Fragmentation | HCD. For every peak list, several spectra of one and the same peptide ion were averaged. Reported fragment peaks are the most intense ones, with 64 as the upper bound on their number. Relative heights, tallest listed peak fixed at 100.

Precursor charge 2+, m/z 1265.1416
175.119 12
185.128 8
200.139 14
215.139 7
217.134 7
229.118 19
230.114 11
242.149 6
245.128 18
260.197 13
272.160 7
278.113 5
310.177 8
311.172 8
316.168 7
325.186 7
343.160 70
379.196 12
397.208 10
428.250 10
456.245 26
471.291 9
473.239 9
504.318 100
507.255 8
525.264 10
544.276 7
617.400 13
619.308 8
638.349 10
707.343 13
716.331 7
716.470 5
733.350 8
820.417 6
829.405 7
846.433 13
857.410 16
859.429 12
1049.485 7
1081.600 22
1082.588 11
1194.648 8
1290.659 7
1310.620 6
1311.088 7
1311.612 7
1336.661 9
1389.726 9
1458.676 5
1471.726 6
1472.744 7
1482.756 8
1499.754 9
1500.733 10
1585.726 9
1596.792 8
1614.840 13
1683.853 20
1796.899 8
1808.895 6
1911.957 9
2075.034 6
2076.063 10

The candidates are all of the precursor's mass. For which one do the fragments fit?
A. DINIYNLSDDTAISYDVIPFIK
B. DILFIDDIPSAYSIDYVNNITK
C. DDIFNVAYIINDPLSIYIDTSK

Option A. Count the b and y ions that match: 13 for A, 1 for B and 0 for C.

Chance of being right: 99%
Marked peaks: 504.318: y4; 343.160: b3; 456.245: b4; 1081.600: y9; 1683.853: y15; 229.118: b2; 245.128: int(PF); 617.400: y5; 260.197: y2; 846.433: b7; 1082.588: y9 iso1; 428.250: a4; 471.291: int(IPFI); 619.308: b5; 733.350: b6; 1596.792: y14; 185.128: int(AI); 716.331: b6-NH3; 829.405: b7-NH3; 217.134: int(PF-CO); 272.160: int(AIS); 278.113: int(YN); 716.470: y6